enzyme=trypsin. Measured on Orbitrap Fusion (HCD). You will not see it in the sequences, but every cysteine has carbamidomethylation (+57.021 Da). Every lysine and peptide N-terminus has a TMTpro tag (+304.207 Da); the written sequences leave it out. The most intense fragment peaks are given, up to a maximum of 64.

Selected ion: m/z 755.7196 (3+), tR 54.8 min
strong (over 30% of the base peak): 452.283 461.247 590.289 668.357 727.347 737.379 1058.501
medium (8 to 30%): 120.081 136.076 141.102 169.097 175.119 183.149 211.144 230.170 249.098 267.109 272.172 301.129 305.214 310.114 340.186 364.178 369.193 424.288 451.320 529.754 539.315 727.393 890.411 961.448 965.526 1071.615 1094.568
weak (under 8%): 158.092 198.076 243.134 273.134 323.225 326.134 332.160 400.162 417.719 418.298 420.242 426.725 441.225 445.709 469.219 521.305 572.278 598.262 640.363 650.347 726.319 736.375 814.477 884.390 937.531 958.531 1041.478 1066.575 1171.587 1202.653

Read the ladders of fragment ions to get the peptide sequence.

A precursor at m/z 755.7196 with charge 3+ means a neutral mass of 2264.137 Da.

Reading the y ions from the C-terminus, with water plus a proton (19.018) as the start:
y1 175.119: +156.101 = R
y ion 461.247: +286.128 = residues left unassigned
y ion 590.289: +129.042 = E
y ion 727.347: +137.058 = H
y ion 890.411: +163.064 = Y
y ion 961.448: +71.037 = A
y ion 1058.501: +97.053 = P
y ion 1171.587: +113.086 = L/I
How far from the last y ion to MH+? 1093.56 = residues left unassigned

b series, read from the N-terminus, beginning at a proton (1.007):
b1 452.283: +451.276 = F with the terminal +304.21
b2 539.315: +87.032 = S
b3 668.357: +129.042 = E
b ion 965.526: +297.169 = residues left unassigned
b ion 1094.568: +129.042 = E

What the steps support is FSE[297.169]ELPAYHE[286.128]R; they leave the rest open. I and L are not distinguished.

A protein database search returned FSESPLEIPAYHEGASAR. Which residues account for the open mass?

297.169 Da is SPL, whose residues add up to 297.169.
286.128 Da is GASA, whose residues add up to 286.128.
The peptide's calculated mass is 2264.140 Da.

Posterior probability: 99%
Marked peaks:
120.08  F immonium
136.08  Y immonium
141.10  internal-PA-CO
158.09  y1-NH3
169.10  internal-PA
175.12  y1
183.15  internal-PL-CO
211.14  internal-PL
243.13  internal-LE
249.10  internal-HE-H2O
267.11  internal-HE
273.13  internal-YH-CO
301.13  internal-YH
305.21  tag ion
332.16  internal-PAY
340.19  internal-PLE
364.18  y7²⁺
424.29  a1
445.71  y8²⁺
452.28  b1
461.25  y5
469.22  internal-PAYH
521.31  b2-H2O
529.75  y10²⁺
539.32  b2
572.28  y6-H2O
590.29  y6
598.26  internal-PAYHE
640.36  a3
650.35  b3-H2O
668.36  b3
727.35  y7
737.38  b4-H2O
890.41  y8
937.53  a6
961.45  y9
965.53  b6
1041.48  y10-NH3
1058.50  y10
1066.58  a7
1094.57  b7
1171.59  y11